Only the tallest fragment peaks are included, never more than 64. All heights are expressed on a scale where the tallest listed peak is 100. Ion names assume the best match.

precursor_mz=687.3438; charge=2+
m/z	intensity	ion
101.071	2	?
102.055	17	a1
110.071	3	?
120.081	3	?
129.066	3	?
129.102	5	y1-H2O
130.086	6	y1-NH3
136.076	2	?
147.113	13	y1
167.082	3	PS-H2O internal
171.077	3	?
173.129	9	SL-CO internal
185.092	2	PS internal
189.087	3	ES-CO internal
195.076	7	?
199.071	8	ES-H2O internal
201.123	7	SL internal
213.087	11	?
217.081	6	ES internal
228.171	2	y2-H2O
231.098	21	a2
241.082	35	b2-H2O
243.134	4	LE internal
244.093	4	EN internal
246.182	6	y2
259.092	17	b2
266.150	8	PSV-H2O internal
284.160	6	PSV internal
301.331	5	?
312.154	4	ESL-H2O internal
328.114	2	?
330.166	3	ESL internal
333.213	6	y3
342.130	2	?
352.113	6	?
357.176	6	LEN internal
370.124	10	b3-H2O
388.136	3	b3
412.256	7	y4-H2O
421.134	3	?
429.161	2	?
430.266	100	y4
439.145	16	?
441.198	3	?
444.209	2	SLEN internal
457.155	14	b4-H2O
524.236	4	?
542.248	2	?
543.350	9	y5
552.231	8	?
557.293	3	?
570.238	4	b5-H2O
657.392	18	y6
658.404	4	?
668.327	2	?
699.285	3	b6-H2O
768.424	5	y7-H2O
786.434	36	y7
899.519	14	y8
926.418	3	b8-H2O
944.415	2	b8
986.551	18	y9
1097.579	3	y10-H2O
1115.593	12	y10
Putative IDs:
* EEESLENIPSVK (confidence 0.99)
Molecular formula: C58H96N14O24
Precursor mass error: +0.6 ppm
Explained intensity: 83%
Backbone bonds with an ion: 10 of 11
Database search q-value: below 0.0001
Organism: Mus musculus
Measured neutral mass: 1372.673 Da

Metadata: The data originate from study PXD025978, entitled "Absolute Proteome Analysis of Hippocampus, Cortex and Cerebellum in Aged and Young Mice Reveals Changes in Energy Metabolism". Organism of origin: Mus musculus. Sample details: strain: C57BL/10J; extract: SDS lysate, MED FASP LysC and trypsin digest. enzyme=trypsin. Data were collected with HCD fragmentation on Q Exactive HF.